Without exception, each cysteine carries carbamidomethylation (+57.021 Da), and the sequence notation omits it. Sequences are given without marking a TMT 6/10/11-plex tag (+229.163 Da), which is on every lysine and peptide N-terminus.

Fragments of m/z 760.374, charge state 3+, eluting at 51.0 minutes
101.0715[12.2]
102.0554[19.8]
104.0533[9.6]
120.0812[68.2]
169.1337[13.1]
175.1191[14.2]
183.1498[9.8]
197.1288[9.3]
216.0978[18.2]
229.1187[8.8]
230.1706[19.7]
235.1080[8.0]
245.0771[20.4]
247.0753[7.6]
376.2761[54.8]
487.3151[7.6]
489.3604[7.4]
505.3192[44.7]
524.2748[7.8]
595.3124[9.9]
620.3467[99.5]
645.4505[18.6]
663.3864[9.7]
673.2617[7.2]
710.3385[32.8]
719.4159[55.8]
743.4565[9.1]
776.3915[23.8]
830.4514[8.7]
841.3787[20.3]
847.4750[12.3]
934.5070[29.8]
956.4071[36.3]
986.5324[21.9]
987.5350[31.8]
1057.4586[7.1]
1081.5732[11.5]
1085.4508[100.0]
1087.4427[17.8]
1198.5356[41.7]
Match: YMADMN(+0.98)ELFSQVDEK [0.99]
Elemental formula: C94[13C]8H157N19[15N]2O33S2; Cleavages seen: 13 of 14; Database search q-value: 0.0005; Protein: E3 ubiquitin-protein ligase CHIP (Stub1, A6HD62); Position in protein: 208-222; Measured neutral mass: 2278.100 Da; Stretches of unproven order: Y1-M2
Assignments: 101.0715 is immonium Q, 102.0554 is immonium E, 104.0533 is immonium M, 120.0812 is immonium F, 216.0978 is internal-SQ, 230.1706 is intact tag, 235.1080 is internal-FS, 245.0771 is internal-N(+0.98)E, 247.0753 is internal-DM, 376.2761 is y1, 505.3192 is y2, 524.2748 is b2, 595.3124 is b3, 620.3467 is y3, 710.3385 is b4, 719.4159 is y4, 830.4514 is y5-NH3, 841.3787 is b5, 847.4750 is y5, 934.5070 is y6, 956.4071 is b6, 1057.4586 is a7, 1081.5732 is y7, 1085.4508 is b7, 1198.5356 is b8

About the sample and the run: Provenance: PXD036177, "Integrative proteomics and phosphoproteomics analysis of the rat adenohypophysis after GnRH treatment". The sample material stems from Rattus norvegicus. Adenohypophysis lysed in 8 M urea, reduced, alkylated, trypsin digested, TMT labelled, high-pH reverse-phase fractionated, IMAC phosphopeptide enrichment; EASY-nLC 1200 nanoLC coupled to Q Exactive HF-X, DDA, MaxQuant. Peptides were generated by digestion with trypsin. For these spectra the fragmentation method was HCD.